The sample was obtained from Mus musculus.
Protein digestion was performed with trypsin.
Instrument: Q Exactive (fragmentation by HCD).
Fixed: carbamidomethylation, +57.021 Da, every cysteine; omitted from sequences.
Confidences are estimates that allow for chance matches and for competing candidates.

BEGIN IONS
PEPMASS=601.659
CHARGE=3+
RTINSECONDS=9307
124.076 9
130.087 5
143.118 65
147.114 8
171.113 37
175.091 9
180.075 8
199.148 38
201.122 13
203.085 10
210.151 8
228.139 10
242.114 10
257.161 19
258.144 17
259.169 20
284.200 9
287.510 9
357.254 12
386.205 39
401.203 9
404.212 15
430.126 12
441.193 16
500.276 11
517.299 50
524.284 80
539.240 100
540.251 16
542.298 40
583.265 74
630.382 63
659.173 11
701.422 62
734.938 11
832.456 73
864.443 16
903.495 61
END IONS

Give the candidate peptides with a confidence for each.
GLEDITASIAMAIIEQK
Match confidence: high, 99%

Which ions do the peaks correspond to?
* 832.456 = y_7
* 143.118 = a_2
* 630.382 = y_5
* 701.422 = y_6
* 903.495 = y_8
* 517.299 = y_4
* 386.205 = y_3-H2O
* 171.113 = b_2
* 257.161 = y_2-H2O
* 258.144 = y_2-NH3
* 404.212 = y_3
* 201.122 = SI internal
* 500.276 = y_4-NH3
* 203.085 = AM internal
* 401.203 = DITA internal
* 175.091 = AM-CO internal
* 147.114 = y_1
* 130.087 = y_1-NH3

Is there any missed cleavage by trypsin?
None present.

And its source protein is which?
Gem (Nuclear organelle) associated protein 4 (Gemin4, Q6P6L6), residues 398 to 414.